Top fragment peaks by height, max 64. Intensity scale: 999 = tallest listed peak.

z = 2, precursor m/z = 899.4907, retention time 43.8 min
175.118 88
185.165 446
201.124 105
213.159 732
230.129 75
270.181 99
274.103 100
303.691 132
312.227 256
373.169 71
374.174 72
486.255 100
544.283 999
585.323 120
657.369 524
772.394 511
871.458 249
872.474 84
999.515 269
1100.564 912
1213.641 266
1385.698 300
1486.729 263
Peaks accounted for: y1 (175.12); y5 (544.28); y6 (657.37); y7 (772.39); y8 (871.46); y9 (999.52); y10 (1100.56); y11 (1213.64); y13 (1385.70); y14 (1486.73); b2 (213.16); b3 (312.23); b6 (585.32); a2 (185.17); internal VT (201.12); internal TGD (274.10); internal VTGD (373.17)
ID: IVVTGDITQVDLPSGQR
Match confidence: confident, 99%
Competing matches: n/a
Mods: none
Molecular formula: C77H132N22O27
Monoisotopic mass: 1796.9632 Da
Matched intensity: 92%
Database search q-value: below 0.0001
Protein match: PhoH-like protein (RAM_33990, A0A9R0P2R5)
Residues: 219-235
Organism: Amycolatopsis mediterranei
Observed mass: 1796.967 Da
Order taken from the database: I1-V2, G5-D6, P13-Q16

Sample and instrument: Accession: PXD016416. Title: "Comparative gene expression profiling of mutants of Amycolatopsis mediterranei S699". Sample: Amycolatopsis mediterranei S699. Conditions of this sample: material: cells. Peptides were generated by digestion with trypsin. Analysis was carried out on Q Exactive.